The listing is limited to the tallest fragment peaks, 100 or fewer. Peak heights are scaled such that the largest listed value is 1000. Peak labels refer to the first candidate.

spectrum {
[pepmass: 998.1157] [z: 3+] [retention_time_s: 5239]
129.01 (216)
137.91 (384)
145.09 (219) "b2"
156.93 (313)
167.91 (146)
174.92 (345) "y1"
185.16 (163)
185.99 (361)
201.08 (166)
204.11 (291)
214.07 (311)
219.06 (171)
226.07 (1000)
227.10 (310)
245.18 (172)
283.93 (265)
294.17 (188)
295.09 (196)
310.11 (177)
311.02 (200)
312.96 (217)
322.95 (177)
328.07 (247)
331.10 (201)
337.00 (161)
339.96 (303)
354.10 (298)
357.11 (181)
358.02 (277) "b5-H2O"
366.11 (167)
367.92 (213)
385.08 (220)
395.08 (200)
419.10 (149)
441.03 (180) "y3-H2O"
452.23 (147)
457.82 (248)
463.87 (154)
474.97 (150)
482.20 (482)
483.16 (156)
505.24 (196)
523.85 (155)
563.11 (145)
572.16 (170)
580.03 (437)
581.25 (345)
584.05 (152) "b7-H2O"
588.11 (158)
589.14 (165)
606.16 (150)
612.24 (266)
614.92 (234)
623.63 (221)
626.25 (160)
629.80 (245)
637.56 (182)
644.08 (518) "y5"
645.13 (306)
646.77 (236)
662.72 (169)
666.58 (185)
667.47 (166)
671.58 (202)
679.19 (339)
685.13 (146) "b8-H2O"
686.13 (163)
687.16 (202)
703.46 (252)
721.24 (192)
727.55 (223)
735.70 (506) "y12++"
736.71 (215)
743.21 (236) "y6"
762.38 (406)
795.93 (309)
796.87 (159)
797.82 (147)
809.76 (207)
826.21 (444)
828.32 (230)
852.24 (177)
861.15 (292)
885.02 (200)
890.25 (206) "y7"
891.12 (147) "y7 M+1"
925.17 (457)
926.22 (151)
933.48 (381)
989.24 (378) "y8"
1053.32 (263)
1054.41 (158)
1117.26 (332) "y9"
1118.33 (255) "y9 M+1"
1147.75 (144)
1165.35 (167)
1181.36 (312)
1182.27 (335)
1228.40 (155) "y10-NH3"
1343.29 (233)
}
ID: SGSSGPETFNVGSMPSPQQQVM(ox)VGQM(ox)HR
Posterior probability: 0.98
Modified residues: oxidation on M22 and oxidation on M26 | Formula: C122H194N38O44S3 | Calculated mass: 2991.3273 Da | Mass error: -0.7 ppm | Bond coverage: 8 of 27 | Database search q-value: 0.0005 | Protein match: Talin-2 (TLN2, Q9Y4G6) | Position in protein: 458-485 | Taxon: Homo sapiens | Order not fixed by the main ion series: S1-G2, S3-S16, P17-Q19, G24-H27

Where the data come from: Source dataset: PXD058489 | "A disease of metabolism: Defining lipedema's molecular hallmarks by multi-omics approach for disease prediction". Taxon: Homo sapiens. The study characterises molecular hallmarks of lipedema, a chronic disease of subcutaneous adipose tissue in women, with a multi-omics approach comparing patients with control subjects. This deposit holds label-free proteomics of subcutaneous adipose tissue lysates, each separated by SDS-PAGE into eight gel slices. The digest was prepared with trypsin. Measurements were performed with Orbitrap Fusion Lumos as the instrument. MS2 resolution: low (0.5 m/z tolerance).